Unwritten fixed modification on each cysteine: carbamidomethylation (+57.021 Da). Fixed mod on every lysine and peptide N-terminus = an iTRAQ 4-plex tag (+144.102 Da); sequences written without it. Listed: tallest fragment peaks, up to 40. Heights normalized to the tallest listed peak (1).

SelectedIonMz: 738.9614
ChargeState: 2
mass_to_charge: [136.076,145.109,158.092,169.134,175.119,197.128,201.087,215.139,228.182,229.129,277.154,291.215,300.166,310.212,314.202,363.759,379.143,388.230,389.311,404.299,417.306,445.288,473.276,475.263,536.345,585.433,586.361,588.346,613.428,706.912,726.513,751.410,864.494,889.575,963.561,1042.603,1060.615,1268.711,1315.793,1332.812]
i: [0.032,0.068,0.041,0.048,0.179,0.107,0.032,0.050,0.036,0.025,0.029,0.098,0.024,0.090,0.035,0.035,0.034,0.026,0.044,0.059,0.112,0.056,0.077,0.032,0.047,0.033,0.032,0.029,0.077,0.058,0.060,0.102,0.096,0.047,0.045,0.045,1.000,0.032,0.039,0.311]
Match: KPVIYLSAAAR
Match confidence: very strong
Alternative assignments: n/a
Matched intensity: 76%
Cleavages seen: 8 of 10
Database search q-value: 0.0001
Protein match: Pyridoxal-dependent decarboxylase domain-containing protein 1 (Pdxdc1, Q99K01)
Species: Mus musculus
Measured neutral mass: 1475.908 Da
Identified fragments: y1 175.119, y4 388.230, y5 475.263, y6 588.346, y7 751.410, y8 864.494, y9 963.561, y10 1060.615, b1 417.306, b3 613.428, b4 726.513, b5 889.575, b5^2 445.288, y1-17 158.092, y2-17 229.129, y3-17 300.166, y9-18^2 473.276, y10-18 1042.603, b7-18^2 536.345, a1 389.311, a3 585.433, PV-28 internal 169.134, PV internal 197.128, IY internal 277.154, PVI internal 310.212, PVIYL internal 586.361, imm(Y) 136.076, cleaved tag 145.109

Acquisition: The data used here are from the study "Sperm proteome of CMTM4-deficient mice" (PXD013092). The biological source of the sample is Mus musculus. Sample details: material: sperm; itraq mix: Cmtm4 knockout and wild type. Digest: trypsin. The mass spectrometer was Q Exactive.